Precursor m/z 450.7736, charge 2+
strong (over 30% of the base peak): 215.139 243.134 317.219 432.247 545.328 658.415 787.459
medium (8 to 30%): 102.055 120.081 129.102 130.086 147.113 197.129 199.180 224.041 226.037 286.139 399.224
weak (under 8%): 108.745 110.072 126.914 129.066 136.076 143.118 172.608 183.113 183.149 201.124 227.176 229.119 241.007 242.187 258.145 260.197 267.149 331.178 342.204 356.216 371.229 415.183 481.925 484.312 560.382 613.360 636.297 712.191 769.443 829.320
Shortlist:
1) LEIIN(deam)GLK - 99%
PTMs: deamidation on N5
Elemental formula: C41H73N9O13
Precursor error: -0.2 ppm
Bond coverage: 7 of 7
Taxon: Bacillus subtilis
Precursor neutral mass: 899.533 Da
Order not fixed by the main ion series: none
Matched peaks:
215.139: a2
658.415: y6
243.134: b2
317.219: y3
432.247: y4
787.459: y7
545.328: y5
147.113: y1
129.102: y1-H2O
286.139: IN(deam)G internal
399.224: IIN(deam)G internal
130.086: y1-NH3
199.180: II-CO internal
102.055: Imm-E
227.176: II internal
769.443: y7-H2O
260.197: y2
356.216: b3
201.124: IN(deam)-CO internal
229.119: IN(deam) internal
342.204: IIN(deam) internal
242.187: y2-H2O

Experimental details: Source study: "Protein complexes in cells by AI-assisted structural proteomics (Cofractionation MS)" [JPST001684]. Organism: Bacillus subtilis subsp. subtilis str. 168. Recorded for this sample: strain: 168. Digest: trypsin. Instrument of acquisition: Q Exactive.